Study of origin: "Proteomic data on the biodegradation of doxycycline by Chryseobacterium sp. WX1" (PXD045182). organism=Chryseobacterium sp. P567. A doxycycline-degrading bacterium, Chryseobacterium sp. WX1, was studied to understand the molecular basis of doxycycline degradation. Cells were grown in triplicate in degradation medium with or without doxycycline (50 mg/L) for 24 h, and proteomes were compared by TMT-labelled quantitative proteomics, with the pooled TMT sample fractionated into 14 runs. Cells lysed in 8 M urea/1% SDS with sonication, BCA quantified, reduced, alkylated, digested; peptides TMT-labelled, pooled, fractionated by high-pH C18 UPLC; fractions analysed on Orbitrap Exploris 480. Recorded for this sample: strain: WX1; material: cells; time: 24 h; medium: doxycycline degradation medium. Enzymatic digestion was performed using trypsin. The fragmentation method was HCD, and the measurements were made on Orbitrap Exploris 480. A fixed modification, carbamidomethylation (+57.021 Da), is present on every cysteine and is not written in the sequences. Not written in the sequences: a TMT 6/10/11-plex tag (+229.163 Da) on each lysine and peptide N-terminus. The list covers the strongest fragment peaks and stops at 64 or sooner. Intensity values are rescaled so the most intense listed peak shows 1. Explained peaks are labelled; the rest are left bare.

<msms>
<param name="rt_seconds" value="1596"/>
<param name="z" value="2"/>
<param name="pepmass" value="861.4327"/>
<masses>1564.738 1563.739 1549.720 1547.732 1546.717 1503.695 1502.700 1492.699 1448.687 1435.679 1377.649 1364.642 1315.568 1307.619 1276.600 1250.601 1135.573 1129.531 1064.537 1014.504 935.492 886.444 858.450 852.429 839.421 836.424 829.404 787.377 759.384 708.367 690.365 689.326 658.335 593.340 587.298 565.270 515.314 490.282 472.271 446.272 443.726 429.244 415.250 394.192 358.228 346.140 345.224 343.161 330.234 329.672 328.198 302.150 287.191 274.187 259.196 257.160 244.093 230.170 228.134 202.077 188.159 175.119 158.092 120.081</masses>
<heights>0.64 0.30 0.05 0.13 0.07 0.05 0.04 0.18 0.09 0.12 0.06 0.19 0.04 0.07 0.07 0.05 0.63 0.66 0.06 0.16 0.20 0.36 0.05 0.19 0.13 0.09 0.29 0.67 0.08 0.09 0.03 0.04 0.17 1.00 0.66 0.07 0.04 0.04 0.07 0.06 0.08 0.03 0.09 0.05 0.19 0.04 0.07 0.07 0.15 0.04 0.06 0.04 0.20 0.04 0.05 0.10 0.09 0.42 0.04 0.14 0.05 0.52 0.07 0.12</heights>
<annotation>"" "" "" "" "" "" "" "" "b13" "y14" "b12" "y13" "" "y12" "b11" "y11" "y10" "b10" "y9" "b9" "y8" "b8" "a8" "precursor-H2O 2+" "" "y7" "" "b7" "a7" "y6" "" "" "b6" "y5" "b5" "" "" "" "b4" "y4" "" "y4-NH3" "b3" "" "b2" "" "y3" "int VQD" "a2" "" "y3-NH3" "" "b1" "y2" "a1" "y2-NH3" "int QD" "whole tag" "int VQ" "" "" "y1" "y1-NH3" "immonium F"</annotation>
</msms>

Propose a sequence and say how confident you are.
{"GAGGDAEVQDFTAVR": "99%"}

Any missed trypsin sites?
It has none.